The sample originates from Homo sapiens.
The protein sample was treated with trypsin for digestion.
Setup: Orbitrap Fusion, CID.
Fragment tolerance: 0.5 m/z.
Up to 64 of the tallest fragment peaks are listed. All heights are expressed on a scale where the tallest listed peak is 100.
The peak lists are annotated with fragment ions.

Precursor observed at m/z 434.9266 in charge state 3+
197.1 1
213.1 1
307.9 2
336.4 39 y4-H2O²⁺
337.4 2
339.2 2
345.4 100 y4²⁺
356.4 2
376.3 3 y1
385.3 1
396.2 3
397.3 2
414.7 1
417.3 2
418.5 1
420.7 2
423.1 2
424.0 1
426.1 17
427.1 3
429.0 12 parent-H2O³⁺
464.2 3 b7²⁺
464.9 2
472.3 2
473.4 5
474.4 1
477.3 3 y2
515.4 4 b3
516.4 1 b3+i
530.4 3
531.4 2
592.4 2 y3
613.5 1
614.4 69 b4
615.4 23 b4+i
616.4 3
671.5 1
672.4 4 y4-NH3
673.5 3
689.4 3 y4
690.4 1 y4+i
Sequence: [TMT6plex]-DLGVPDTK[TMT6plex]
Confidence: 95%
Could also be: -
Modifications: a TMT 6/10/11-plex tag on the N-terminus and a TMT 6/10/11-plex tag on K8; Molecular formula: C52[13C]8H101N11[15N]2O18; Monoisotopic mass: 1301.7597 Da; Precursor error: -1.3 ppm; Matched intensity: 79%; Bonds covered: 5 of 7; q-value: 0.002; Residues the ladder does not order: D1-G3